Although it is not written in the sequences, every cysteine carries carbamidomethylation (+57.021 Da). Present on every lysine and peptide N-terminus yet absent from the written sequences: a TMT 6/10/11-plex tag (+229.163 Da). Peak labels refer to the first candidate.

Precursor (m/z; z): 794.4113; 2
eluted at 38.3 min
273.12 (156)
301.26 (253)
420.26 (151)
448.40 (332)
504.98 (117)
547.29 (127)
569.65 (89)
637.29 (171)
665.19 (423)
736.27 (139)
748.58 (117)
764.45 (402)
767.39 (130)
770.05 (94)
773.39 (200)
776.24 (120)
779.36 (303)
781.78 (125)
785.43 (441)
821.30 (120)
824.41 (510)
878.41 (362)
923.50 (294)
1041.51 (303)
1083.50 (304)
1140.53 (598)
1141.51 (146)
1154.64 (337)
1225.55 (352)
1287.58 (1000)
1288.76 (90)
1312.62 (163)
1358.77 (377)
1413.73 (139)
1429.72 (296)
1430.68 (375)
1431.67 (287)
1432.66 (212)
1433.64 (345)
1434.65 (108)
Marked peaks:
547.29  y5
767.39  y7
824.41  y8
923.50  y9
1083.50  y10
1140.53  y11
1287.58  y12
301.26  b1
448.40  b2
665.19  b4
764.45  b5
821.30  b6
878.41  b7
1041.51  b8
1154.64  b9
1225.55  b10
1312.62  b11
1413.73  b12
273.12  a1
420.26  a2
637.29  a4
785.43  precursor-H2O 2+
1141.51  y11 isotope
1288.76  y12 isotope
Top hit: AFGCVGGYIASTR (confidence 0.99)
Theoretical neutral mass: 1586.8078 Da
Error: +0.2 ppm
Precursor neutral mass: 1586.808 Da
Residues the ladder does not order: none

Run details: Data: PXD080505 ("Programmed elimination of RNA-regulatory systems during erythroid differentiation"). Species listed for the study: Homo sapiens and Mus musculus. The study asks how the CTLH (GID) ubiquitin ligase complex, directed by YPEL5, eliminates RNA-regulatory proteins during late erythropoiesis. These runs are the 12 basic reversed-phase fractions of one TMT-multiplexed proteomics experiment on sorted blood reticulocytes, apparently comparing mice deficient in UBE2H or MAEA (CTLH pathway components) with controls. Recorded for this sample: material: sorted blood reticulocytes; method: TMT multiplexed, SPS-MS3 with FAIMS; fraction: BPRP fraction 01. Digestion was done with trypsin. Fragmentation: CID. Fragments were measured at unit resolution, so match them within 0.5 m/z.